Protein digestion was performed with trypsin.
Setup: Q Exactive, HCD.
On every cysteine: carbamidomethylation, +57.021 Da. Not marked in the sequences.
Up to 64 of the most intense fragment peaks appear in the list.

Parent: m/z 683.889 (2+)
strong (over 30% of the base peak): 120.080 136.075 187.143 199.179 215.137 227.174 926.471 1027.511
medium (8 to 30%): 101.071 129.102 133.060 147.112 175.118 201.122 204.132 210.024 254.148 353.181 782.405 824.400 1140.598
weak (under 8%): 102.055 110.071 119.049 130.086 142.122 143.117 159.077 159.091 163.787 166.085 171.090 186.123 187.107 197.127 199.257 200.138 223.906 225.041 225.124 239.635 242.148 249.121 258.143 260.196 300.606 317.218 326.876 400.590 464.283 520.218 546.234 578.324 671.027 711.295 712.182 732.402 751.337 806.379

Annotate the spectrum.
| m/z | ion |
|---|---|
| 227.17 | b2 |
| 199.18 | a2 |
| 1027.51 | y10 |
| 926.47 | y9 |
| 120.08 | imm F |
| 187.14 | int IT-CO |
| 215.14 | int IT |
| 1140.60 | y11 |
| 204.13 | y2 |
| 129.10 | y1-H2O |
| 147.11 | y1 |
| 782.41 | y7 |
| 464.28 | y4 |
| 197.13 | int IT-H2O |
| 130.09 | y1-NH3 |
| 317.22 | y3 |
| 578.32 | y5 |
| 159.08 | int TG |
| 186.12 | y2-H2O |
| 187.11 | y2-NH3 |

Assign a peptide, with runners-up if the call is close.
LLITGSGFNFIGK
Probability: 99%

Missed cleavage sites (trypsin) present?
Missed cleavages: none.

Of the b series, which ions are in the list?
b2.

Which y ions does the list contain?
y1, y2, y3, y4, y5, y7, y9, y10 and y11.